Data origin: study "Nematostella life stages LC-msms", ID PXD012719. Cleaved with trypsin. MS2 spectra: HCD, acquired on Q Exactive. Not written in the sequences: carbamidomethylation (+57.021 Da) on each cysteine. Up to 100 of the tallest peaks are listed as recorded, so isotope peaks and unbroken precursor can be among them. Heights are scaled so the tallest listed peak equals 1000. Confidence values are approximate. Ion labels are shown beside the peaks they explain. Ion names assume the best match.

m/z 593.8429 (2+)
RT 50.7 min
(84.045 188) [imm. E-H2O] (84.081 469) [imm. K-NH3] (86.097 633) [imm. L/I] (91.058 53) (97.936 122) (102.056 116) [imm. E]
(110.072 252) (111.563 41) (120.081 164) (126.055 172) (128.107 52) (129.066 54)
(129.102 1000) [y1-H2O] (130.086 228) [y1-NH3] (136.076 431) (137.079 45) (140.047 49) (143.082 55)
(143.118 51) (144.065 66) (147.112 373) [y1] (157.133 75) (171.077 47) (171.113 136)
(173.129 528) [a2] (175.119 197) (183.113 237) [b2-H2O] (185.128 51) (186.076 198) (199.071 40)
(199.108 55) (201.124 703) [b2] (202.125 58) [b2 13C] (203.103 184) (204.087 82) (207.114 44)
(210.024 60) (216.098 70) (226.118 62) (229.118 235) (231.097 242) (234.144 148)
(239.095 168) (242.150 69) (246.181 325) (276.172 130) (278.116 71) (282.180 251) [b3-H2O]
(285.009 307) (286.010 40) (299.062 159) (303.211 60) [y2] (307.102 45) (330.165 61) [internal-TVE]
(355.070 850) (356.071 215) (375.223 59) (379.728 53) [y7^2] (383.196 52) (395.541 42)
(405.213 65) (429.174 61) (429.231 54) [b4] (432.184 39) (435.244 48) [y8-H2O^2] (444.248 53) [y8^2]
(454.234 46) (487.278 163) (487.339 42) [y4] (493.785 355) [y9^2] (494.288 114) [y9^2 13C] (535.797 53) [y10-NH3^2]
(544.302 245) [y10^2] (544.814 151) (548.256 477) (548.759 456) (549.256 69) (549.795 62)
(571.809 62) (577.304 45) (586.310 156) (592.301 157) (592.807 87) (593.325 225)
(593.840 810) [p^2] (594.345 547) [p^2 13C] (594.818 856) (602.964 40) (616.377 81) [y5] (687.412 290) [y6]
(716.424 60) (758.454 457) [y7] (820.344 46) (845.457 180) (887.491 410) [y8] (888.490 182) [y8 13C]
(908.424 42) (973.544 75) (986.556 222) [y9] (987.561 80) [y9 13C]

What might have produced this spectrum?
VTVEAAEAIRK 99%

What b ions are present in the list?
b2 and b4.